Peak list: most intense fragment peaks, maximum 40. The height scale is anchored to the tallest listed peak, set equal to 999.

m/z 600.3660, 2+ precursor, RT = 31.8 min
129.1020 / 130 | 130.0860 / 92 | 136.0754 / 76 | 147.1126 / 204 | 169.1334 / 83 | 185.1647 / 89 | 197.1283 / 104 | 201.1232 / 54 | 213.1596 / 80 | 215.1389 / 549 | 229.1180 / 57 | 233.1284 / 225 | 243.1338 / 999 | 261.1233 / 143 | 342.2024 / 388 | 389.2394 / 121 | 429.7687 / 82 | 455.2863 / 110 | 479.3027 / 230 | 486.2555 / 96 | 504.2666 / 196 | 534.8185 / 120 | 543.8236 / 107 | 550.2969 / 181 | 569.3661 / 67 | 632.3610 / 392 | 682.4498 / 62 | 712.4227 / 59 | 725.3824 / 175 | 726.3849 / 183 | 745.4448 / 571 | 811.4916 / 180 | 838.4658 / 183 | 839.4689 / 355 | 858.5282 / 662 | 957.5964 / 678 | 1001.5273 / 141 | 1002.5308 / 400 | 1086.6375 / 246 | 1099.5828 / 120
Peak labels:
| m/z | ion |
|---|---|
| 147.1126 | y1 +K |
| 389.2394 | y3 +LE |
| 504.2666 | y4 +D |
| 632.3610 | y5 +K |
| 745.4448 | y6 +I |
| 858.5282 | y7 +L |
| 429.7687 | y7^2+ |
| 957.5964 | y8 +V |
| 479.3027 | y8^2+ |
| 1086.6375 | y9 +E |
| 543.8236 | y9^2+ |
| 243.1338 | b2 +IE |
| 342.2024 | b3 +V |
| 455.2863 | b4 +L |
| 811.4916 | b7 +IKD |
| 129.1020 | y1-18 |
| 130.0860 | y1-17 |
| 486.2555 | y4-18 |
| 534.8185 | y9-18^2+ |
| 215.1389 | a2 |
| 185.1647 | VL-28 internal |
| 201.1232 | EV-28 internal |
| 213.1596 | VL internal |
| 229.1180 | EV internal |
Proposed sequence: IEVLIKDLEK 99%
Theoretical neutral mass: 1198.7173 Da
Bonds covered: 8 of 9
Protein: Leucine-rich repeat-containing protein, typical subtype (Fjoh_3247, A5FEV4)
Organism: Flavobacterium johnsoniae
Residues whose order the peaks leave open: L8-E9

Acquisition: Sample: Flavobacterium johnsoniae UW101. Conditions of this sample: strain: UW101; extract: SDS-PAGE gel bands, trypsin digest. Digestion: trypsin. The experiment used Orbitrap Fusion Lumos as its mass spectrometer.